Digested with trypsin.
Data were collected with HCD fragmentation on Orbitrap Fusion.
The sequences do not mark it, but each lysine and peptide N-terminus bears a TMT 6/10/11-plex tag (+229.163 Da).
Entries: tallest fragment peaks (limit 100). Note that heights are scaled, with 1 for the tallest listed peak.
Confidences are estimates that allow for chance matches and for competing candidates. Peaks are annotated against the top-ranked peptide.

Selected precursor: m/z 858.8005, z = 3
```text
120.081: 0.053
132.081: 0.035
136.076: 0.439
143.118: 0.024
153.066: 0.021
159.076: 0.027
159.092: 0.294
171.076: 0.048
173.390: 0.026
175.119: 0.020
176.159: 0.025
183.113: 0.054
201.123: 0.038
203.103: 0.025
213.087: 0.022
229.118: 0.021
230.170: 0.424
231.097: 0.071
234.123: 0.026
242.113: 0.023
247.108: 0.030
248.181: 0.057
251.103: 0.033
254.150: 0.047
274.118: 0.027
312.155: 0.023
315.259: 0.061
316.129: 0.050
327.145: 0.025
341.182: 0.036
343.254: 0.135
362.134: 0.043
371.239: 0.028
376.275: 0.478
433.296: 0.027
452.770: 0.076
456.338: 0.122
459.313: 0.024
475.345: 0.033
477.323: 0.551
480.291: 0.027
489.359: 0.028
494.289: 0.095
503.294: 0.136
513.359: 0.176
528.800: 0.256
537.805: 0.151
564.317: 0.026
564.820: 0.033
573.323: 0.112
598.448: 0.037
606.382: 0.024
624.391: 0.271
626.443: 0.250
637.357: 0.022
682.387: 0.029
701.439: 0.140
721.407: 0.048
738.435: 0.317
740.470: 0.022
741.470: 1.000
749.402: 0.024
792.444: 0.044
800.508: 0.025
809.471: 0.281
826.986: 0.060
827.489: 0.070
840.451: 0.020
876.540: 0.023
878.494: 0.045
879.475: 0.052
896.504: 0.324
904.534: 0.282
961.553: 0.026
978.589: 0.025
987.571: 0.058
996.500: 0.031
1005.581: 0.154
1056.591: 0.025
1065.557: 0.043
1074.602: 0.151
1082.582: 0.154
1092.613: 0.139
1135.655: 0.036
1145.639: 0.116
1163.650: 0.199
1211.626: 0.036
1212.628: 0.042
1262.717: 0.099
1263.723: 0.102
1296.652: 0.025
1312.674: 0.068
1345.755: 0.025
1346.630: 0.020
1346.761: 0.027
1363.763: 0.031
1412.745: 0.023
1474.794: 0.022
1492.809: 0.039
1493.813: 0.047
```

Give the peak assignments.
| m/z | ion |
|---|---|
| 120.08 | Imm-F |
| 136.08 | Imm-Y |
| 159.08 | internal-SA |
| 159.09 | Imm-W |
| 183.11 | internal-VT-H2O |
| 201.12 | internal-VT |
| 203.10 | internal-TE-CO |
| 213.09 | internal-TE-H2O |
| 229.12 | internal-ID |
| 230.17 | tag ion |
| 231.10 | internal-TE |
| 274.12 | internal-WS |
| 315.26 | a1 |
| 316.13 | internal-EW |
| 343.25 | b1 |
| 376.28 | y1 |
| 456.34 | b2 |
| 459.31 | y2-H2O |
| 477.32 | y2 |
| 513.36 | b3 |
| 598.45 | a4 |
| 606.38 | y3-H2O |
| 624.39 | y3 |
| 626.44 | b4 |
| 721.41 | y4-NH3 |
| 738.44 | y4 |
| 741.47 | b5 |
| 792.44 | y5-NH3 |
| 809.47 | y5 |
| 876.54 | a6 |
| 878.49 | y6-H2O |
| 879.48 | y6-NH3 |
| 896.50 | y6 |
| 904.53 | b6 |
| 987.57 | b7-H2O |
| 1005.58 | b7 |
| 1065.56 | y7-NH3 |
| 1074.60 | b8-H2O |
| 1082.58 | y7 |
| 1092.61 | b8 |
| 1135.66 | a9 |
| 1145.64 | b9-H2O |
| 1163.65 | b9 |
| 1211.63 | y8 |
| 1212.63 | y8 13C |
| 1262.72 | b10 |
| 1263.72 | b10 13C |
| 1312.67 | y9 |
| 1345.76 | b11-H2O |
| 1346.76 | b11-H2O 13C |
| 1363.76 | b11 |
| 1474.79 | b12-H2O |
| 1492.81 | b12 |
| 1493.81 | b12 13C |

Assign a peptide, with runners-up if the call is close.
ILGIDYTSAVTEWSANFTK
Confidence: confident